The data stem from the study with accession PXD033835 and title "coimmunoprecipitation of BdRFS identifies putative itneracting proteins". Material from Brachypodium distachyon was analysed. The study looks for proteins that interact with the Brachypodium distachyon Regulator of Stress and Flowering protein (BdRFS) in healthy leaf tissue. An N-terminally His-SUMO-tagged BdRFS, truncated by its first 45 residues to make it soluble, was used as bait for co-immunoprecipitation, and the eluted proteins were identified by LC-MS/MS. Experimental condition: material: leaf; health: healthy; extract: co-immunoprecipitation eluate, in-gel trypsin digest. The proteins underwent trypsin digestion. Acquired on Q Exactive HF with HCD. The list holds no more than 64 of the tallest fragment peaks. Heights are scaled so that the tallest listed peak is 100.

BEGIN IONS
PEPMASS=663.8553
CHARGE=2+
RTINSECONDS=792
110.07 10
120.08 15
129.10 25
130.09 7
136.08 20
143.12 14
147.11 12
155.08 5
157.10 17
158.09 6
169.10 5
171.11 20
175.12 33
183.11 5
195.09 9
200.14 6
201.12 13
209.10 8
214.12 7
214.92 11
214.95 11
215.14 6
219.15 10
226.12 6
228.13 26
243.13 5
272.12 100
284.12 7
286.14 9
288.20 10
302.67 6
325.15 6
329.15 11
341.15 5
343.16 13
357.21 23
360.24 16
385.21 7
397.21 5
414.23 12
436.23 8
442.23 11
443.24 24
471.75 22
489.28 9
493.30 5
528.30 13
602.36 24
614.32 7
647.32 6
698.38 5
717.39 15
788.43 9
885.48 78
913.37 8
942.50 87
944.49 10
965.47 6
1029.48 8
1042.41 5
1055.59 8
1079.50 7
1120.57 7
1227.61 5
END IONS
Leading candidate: VGDLGPADLEGKR
Certainty: 0.99
Modifications: none
Monoisotopic mass: 1325.6939 Da
Backbone bonds with an ion: 11 of 12
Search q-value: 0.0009
Precursor neutral mass: 1325.696 Da
Order not fixed by the main ion series: G11-K12
What each peak is: {"175.12": "y1", "360.24": "y3", "489.28": "y4", "602.36": "y5", "717.39": "y6", "788.43": "y7", "885.48": "y8", "443.24": "y8²⁺", "942.50": "y9", "471.75": "y9²⁺", "1055.59": "y10", "528.30": "y10²⁺", "614.32": "y12²⁺", "157.10": "b2", "272.12": "b3", "385.21": "b4", "442.23": "b5", "158.09": "y1-NH3", "129.10": "a2", "357.21": "a4", "414.23": "a5", "143.12": "int. LG-CO", "155.08": "int. GP", "169.10": "int. PA", "171.11": "int. LG", "215.14": "int. LE-CO", "226.12": "int. GPA", "243.13": "int. LE", "284.12": "int. PAD", "286.14": "int. GDL", "341.15": "int. GPAD", "343.16": "int. GDLG", "397.21": "int. PADL"}